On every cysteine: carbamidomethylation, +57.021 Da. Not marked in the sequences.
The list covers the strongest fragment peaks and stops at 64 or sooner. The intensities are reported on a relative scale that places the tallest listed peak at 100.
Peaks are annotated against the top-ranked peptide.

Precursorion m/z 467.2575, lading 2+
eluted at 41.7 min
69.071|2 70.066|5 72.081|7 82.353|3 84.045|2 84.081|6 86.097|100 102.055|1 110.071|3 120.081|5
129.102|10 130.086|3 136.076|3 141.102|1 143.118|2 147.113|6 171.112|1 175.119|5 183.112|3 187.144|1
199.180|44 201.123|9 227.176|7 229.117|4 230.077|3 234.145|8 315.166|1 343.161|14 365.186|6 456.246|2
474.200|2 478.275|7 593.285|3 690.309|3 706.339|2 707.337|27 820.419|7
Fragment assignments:
* 147.113 = y1
* 234.145 = y2
* 365.186 = y3
* 478.275 = y4
* 707.337 = y6
* 820.419 = y7
* 227.176 = b2
* 456.246 = b4
* 129.102 = y1-H2O
* 130.086 = y1-NH3
* 690.309 = y6-NH3
* 199.180 = a2
* 201.123 = int. DL-CO
* 229.117 = int. DL
* 230.077 = int. ND
* 343.161 = int. IND
* 474.200 = int. NDLM
* 84.081 = imm K-NH3
* 86.097 = imm L/I
First choice: IINDLMSK 0.99
Elemental formula: C40H72N10O13S; Theoretical neutral mass: 932.5001 Da; Error: +0.4 ppm; Explained intensity: 84%; Bonds covered: 6 of 7; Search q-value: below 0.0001; Protein match: Phosphoglycerate kinase (A0A7M7LML8); Organism: Nasonia vitripennis; Order not fixed by the main ion series: N3-D4

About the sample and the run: The sample material stems from Nasonia vitripennis. Protease: trypsin. Acquired on Q Exactive HF.